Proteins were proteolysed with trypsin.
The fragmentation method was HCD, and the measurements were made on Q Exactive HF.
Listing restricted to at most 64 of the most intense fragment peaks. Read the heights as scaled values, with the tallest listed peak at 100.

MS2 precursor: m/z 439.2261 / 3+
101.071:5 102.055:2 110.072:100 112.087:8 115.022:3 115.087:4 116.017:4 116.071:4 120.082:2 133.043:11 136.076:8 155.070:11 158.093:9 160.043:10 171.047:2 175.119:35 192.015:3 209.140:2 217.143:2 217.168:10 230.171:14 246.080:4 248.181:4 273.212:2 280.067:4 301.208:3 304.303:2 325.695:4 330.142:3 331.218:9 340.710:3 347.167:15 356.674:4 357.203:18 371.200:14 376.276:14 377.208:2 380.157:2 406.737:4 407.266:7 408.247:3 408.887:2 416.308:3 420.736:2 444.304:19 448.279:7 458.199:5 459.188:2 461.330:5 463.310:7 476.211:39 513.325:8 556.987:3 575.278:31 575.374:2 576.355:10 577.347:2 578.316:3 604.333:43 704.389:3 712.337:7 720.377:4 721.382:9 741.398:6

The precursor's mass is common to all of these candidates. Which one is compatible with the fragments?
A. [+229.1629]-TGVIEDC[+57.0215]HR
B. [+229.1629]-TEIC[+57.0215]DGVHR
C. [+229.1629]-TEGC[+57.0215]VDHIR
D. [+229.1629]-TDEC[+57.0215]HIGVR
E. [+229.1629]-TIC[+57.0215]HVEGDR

The answer is E, [+229.1629]-TIC[+57.0215]HVEGDR. Looking at matched b and y ions, we get 2 for A, 2 for B, 2 for C, 4 for D and 12 for E.

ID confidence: almost certain, 99%
Fragment assignments: 102.055: immonium E | 110.072: immonium H | 112.087: immonium R-17 | 133.043: immonium C(cam) | 158.093: y1-17 | 175.119: y1 | 230.171: tag ion | 330.142: y3-17 | 331.218: b1 | 347.167: y3 | 356.674: y6^2+ | 371.200: b4^2+ | 416.308: a2 | 420.736: b5^2+ | 444.304: b2 | 458.199: y4-18 | 459.188: y4-17 | 476.211: y4 | 575.278: y5 | 604.333: b3 | 712.337: y6 | 741.398: b4